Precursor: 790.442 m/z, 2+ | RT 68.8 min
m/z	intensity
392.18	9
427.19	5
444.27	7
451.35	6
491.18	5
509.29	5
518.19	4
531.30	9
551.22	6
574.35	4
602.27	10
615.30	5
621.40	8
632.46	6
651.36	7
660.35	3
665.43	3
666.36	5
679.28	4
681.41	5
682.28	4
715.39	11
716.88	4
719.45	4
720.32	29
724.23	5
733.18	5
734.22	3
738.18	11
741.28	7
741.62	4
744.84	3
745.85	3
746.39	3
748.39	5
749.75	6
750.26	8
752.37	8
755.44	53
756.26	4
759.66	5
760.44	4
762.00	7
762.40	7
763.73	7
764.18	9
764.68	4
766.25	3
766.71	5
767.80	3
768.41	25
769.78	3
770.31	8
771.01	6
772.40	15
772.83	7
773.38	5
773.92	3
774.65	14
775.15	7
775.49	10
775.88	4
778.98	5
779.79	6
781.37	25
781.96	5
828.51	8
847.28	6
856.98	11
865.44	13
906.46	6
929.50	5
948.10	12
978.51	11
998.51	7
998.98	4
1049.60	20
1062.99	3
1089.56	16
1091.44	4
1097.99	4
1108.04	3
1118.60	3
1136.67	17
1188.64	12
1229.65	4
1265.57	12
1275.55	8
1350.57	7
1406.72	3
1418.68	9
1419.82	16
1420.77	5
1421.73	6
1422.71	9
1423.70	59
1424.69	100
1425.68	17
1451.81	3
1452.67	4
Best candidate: (tmtpro)-SVC(cam)TLLASPTAR
Confidence: very high, 99%
Calculated mass: 1578.8724 Da
Explained intensity: 21%
Bonds covered: 8 of 11
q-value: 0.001
Source protein: Carboxylic ester hydrolase (KY5_1019c, A0A291Q3G6)
Residues: 233-244
Residues the ladder does not order: P9-R12
Assignments: 781.37 = precursor-H2O²⁺, 1049.60 = b7, 1136.67 = b8, 1089.56 = y10, 865.44 = b5, 1188.64 = y11, 715.39 = y7, 978.51 = b6, 602.27 = y6, 531.30 = y5, 392.18 = b1, 752.37 = b4, 828.51 = y8, 444.27 = y4, 651.36 = b3, 427.19 = y4-NH3, 929.50 = y9, 1118.60 = b8-H2O

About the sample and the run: The biological source of the sample is Streptomyces formicae. The peptides come from proteins digested with trypsin. Instrument: Orbitrap Eclipse (fragmentation by CID). Fragment m/z values are accurate only to about 0.5.